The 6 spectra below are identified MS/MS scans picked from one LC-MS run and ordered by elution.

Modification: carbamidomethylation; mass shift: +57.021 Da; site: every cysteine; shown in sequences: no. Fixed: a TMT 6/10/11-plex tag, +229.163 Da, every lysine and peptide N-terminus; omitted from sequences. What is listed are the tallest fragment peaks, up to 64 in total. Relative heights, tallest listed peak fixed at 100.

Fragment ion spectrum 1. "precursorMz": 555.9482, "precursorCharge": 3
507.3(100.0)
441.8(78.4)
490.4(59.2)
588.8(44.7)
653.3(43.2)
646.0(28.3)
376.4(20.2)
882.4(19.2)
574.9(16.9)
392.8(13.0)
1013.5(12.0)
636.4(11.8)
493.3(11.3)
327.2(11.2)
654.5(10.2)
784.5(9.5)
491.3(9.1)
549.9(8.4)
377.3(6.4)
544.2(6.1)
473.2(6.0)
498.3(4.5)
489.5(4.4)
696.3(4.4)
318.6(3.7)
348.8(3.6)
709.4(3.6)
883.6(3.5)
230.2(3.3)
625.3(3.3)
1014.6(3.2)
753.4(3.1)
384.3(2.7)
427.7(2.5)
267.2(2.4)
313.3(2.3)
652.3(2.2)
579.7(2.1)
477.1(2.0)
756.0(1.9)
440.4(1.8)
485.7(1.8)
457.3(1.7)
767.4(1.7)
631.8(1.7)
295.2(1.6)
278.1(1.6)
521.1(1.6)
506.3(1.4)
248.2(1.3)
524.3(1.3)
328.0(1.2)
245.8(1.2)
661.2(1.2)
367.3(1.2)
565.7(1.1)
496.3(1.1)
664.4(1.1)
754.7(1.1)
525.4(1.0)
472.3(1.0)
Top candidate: HEEAGEMYNK
Estimated confidence: almost certain, 99%
Calculated mass: 1664.8234 Da
Cleavages seen: 7 of 9
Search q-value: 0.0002
Species: Paratrimastix pyriformis
Identified fragments: y1 376.4, y2 490.4, y3 653.3, y3(2+) 327.2, y4 784.5, y4(2+) 392.8, b3 625.3, b3(2+) 313.3, b4 696.3, b4(2+) 348.8, b5 753.4, b6 882.4, b6(2+) 441.8, b7 1013.5, b7(2+) 507.3, b8(2+) 588.8, b9(2+) 646.0, y2-17 473.2, y3-17 636.4, b7-18(2+) 498.3, precursor-18(3+) 549.9, y2 isotope 491.3, y3 isotope 654.5, b6 isotope 883.6, b7 isotope 1014.6

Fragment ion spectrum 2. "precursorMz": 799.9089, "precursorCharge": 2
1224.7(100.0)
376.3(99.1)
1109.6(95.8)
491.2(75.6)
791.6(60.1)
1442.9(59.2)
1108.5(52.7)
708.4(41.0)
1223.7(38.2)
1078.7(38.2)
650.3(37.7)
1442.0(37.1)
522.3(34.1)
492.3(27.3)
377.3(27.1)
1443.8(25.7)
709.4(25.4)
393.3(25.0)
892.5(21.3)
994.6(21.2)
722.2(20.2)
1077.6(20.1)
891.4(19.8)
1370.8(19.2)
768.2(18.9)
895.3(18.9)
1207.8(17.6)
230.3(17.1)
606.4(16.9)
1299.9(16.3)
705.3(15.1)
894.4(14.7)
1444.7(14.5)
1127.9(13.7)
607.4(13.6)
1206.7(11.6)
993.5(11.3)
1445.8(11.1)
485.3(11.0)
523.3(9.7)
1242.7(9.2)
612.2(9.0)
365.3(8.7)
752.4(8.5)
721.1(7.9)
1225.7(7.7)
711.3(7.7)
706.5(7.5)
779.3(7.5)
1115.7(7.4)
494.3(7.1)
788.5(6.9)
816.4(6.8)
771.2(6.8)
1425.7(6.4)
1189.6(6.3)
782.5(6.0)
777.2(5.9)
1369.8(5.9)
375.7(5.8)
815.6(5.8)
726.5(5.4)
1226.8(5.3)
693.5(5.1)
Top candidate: YEGEWVDDK
Estimated confidence: almost certain, 99%
Calculated mass: 1597.8030 Da
Cleavages seen: 7 of 8
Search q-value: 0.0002
Species: Paratrimastix pyriformis
Identified fragments: y1 376.3, y2 491.2, y3 606.4, y4 705.3, y5 891.4, y7 1077.6, y8 1206.7, b1 393.3, b2 522.3, b4 708.4, b5 894.4, b6 993.5, b7 1108.5, b8 1223.7, y8-17 1189.6, a1 365.3, a2 494.3, y1 isotope 377.3, y2 isotope 492.3, b2 isotope 523.3, y4 isotope 706.5

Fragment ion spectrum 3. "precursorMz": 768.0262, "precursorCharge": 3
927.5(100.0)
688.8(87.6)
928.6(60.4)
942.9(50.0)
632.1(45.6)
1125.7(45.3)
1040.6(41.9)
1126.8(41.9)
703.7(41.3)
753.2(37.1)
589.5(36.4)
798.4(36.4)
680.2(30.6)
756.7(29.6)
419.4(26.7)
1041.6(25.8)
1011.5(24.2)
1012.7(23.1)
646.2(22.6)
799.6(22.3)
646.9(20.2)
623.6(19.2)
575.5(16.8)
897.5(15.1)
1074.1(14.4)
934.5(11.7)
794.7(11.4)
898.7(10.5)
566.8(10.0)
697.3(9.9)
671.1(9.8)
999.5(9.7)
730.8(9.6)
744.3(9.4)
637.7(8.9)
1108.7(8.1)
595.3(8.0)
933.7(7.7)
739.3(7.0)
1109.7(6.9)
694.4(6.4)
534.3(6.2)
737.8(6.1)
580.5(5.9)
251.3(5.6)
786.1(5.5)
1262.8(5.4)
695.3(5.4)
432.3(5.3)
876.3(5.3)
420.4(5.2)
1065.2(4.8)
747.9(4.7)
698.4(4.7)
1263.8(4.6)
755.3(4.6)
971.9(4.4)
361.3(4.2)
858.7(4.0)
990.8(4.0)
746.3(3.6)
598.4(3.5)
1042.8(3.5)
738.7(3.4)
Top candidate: MAYCGDLHNNVTYDLMR
Estimated confidence: almost certain, 99%
Calculated mass: 2301.0543 Da
Cleavages seen: 13 of 16
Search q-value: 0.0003
Species: Paratrimastix pyriformis
Identified fragments: y3 419.4, y4 534.3, y5 697.3, y6 798.4, y7 897.5, y8 1011.5, y9 1125.7, y10 1262.8, y10(2+) 632.1, y11(2+) 688.8, b1 361.3, b2 432.3, b3 595.3, b4 755.3, b6 927.5, b7 1040.6, b8(2+) 589.5, b9(2+) 646.2, b10(2+) 703.7, b11(2+) 753.2, b14(2+) 942.9, y9-17 1108.7, b8-18(2+) 580.5, b10-18(2+) 694.4, b9-18(2+) or b9-17(2+) 637.7, b11-18(2+) or b11-17(2+) 744.3, y3 isotope 420.4, y5 isotope 698.4, y6 isotope 799.6, y7 isotope 898.7, b6 isotope 928.6, b7 isotope 1041.6, y9-17 isotope 1109.7, y10 isotope 1263.8

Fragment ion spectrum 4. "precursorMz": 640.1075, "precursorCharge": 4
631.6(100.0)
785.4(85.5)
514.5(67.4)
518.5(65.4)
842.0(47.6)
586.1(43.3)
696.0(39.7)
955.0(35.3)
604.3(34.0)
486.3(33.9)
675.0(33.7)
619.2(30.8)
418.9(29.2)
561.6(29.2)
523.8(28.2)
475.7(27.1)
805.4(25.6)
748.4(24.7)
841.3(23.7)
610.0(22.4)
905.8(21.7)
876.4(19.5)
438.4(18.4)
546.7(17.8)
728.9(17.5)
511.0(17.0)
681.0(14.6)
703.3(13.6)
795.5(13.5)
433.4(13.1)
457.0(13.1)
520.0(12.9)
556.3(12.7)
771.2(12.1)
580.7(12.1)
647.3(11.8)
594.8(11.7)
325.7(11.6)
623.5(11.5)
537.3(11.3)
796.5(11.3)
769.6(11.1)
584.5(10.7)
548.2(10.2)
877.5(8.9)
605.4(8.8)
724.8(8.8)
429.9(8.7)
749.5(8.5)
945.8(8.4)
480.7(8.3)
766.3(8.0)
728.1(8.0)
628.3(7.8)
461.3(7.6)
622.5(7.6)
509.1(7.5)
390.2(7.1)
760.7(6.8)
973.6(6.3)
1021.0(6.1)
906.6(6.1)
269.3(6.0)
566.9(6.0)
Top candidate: AHVLGEIAALHNILQTEQQSR
Estimated confidence: almost certain, 99%
Calculated mass: 2556.3975 Da
Cleavages seen: 14 of 20
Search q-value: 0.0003
Species: Paratrimastix pyriformis
Identified fragments: y3 390.2, y4 518.5, y5 647.3, y6 748.4, y7 876.4, y13(2+) 769.6, y14(2+) 805.4, b2 438.4, b3 537.3, b3(2+) 269.3, b4(2+) 325.7, b6(2+) 418.9, b7(2+) 475.7, b8(2+) 511.0, b12(3+) 486.3, b13(2+) 785.4, b14(3+) 561.6, b15(2+) 905.8, b15(3+) 604.3, b17(3+) 681.0, b19(3+) 766.3, a4 622.5, y6 isotope 749.5, y7 isotope 877.5

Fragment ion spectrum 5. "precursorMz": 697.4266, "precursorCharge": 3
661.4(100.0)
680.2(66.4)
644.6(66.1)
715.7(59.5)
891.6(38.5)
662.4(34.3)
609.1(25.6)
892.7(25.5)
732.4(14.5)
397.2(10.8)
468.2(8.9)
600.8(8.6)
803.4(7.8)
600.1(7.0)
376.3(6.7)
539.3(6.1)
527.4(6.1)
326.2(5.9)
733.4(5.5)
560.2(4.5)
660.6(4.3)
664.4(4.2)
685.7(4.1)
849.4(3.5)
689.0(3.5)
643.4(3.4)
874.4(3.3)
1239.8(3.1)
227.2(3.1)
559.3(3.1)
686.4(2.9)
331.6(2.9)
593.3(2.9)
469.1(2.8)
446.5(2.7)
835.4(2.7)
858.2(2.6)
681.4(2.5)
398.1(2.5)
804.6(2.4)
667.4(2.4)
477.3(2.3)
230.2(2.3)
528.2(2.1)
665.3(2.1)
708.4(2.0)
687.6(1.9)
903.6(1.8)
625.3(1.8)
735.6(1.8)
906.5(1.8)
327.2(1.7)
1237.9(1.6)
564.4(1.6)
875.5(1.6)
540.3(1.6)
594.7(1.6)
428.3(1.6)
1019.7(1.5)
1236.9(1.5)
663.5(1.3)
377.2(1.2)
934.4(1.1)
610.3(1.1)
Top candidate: VVVPAPVPEVAAAPSTK
Estimated confidence: almost certain, 99%
Calculated mass: 2089.2553 Da
Cleavages seen: 12 of 16
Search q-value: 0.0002
Species: Paratrimastix pyriformis
Identified fragments: y1 376.3, y2 477.3, y3 564.4, y4 661.4, y5 732.4, y6 803.4, y7 874.4, y10(2+) 600.8, b2 428.3, b3 527.4, b6(2+) 397.2, b7 891.6, b9(2+) 559.3, b10(2+) 609.1, b11(2+) 644.6, b12(2+) 680.2, b13(2+) 715.7, b16(2+) 858.2, y4-18 643.4, y1 isotope 377.2, b3 isotope 528.2, y4 isotope 662.4, y5 isotope 733.4, y6 isotope 804.6, y7 isotope 875.5, b7 isotope 892.7

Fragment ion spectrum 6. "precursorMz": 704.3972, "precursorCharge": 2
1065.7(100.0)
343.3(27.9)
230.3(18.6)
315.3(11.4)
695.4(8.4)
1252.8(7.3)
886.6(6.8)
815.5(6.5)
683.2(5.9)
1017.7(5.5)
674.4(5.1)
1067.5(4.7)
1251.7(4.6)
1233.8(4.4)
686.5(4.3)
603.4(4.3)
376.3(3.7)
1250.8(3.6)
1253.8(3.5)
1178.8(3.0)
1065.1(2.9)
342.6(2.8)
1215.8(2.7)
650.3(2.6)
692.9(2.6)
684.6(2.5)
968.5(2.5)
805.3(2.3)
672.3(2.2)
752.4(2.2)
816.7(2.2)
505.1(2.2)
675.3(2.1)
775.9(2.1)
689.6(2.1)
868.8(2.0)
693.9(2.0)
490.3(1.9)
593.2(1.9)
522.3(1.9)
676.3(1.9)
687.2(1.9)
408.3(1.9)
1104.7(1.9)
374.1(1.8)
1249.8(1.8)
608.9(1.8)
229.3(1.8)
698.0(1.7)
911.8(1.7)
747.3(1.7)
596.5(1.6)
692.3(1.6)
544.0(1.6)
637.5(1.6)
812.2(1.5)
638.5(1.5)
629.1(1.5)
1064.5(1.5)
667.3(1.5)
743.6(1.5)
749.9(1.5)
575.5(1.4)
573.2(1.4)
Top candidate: LPYVIAMSER
Estimated confidence: almost certain, 98%
Calculated mass: 1406.7795 Da
Cleavages seen: 7 of 9
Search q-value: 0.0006
Species: Paratrimastix pyriformis
Identified fragments: y7 805.3, y8 968.5, y9 1065.7, b1 343.3, b3 603.4, b5 815.5, b6 886.6, b7 1017.7, b9 1233.8, b4-18 684.6, b9-18 1215.8, a1 315.3, a4 674.4, precursor-18(2+) 695.4, b5 isotope 816.7

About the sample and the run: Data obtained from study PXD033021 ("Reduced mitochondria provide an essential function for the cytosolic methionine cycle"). The sample analysed here came from Paratrimastix pyriformis. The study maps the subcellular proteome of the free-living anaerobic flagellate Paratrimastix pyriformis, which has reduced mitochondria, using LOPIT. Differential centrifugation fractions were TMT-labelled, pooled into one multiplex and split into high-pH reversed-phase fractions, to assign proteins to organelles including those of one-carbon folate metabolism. Sample details: material: cells; tmt channels: differential centrifugation subcellular fractions (LOPIT). The digestion used trypsin. Acquisition details: instrument Orbitrap Fusion, fragmentation CID. The fragment scans are low resolution (about ±0.5 m/z).